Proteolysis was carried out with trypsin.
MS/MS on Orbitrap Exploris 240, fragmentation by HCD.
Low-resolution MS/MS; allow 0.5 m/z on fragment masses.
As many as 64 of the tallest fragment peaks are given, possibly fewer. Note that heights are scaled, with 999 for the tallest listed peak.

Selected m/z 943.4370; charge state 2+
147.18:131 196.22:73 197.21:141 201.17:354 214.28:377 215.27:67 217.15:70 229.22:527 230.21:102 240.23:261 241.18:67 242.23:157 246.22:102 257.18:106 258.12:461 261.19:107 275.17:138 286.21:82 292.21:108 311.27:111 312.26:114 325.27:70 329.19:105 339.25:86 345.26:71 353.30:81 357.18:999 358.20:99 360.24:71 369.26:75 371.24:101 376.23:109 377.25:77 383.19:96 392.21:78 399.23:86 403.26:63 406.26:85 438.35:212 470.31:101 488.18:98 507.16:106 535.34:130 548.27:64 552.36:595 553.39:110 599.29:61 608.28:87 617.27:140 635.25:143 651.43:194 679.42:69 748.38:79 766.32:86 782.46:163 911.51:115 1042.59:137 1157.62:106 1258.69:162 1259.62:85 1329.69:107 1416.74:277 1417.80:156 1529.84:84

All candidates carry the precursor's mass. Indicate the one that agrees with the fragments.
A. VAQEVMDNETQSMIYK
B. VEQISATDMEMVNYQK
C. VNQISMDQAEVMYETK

B

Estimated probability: 0.99
Assigned peaks: 147.18 = y1; 201.17 = a2; 229.22 = b2; 257.18 = y2-H2O; 275.17 = y2; 329.19 = a3; 339.25 = b3-H2O; 357.18 = b3; 358.20 = b3 M+1; 438.35 = y3; 470.31 = b4; 535.34 = y4-NH3; 552.36 = y4; 553.39 = y4 M+1; 651.43 = y5; 782.46 = y6; 911.51 = y7; 1042.59 = y8; 1157.62 = y9; 1258.69 = y10; 1259.62 = y10 M+1; 1329.69 = y11; 1416.74 = y12; 1417.80 = y12 M+1; 1529.84 = y13